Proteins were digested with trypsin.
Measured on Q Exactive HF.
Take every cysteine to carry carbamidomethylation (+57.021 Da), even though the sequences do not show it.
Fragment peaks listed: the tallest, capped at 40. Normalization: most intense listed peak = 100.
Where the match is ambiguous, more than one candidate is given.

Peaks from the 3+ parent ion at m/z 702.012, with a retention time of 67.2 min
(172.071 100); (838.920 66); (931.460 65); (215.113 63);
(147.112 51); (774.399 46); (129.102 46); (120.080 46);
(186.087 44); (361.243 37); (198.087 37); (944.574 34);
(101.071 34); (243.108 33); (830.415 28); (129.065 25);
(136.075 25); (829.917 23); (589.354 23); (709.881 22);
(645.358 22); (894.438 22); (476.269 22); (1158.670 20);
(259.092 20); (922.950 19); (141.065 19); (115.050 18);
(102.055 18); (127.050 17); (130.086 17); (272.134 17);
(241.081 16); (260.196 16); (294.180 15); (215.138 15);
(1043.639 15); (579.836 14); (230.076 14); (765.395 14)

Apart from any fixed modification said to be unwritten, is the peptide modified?
The answer is no.

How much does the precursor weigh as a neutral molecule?
Subtract 1.00728 from the m/z and multiply the result by 3: 2103.014 Da.

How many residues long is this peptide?
20 residues long.

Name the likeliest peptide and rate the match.
GGAAGQEEDMDVNKLLDTLK
Confidence in the match: 0.98

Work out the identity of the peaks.
ion	m/z
imm. Q	101.07
imm. E	102.06
b(2)	115.05
y(1)-H2O	129.10
y(1)-NH3	130.09
y(1)	147.11
b(3)	186.09
y(2)	260.20
y(3)	361.24
y(4)	476.27
y(10)²⁺	579.84
y(5)	589.35
y(11)²⁺	645.36
y(8)	944.57
y(9)	1043.64
y(10)	1158.67

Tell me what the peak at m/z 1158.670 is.
For m/z 1158.670, the assignment is y(10): the last 10 residues (DVNKLLDTLK), charge 1+.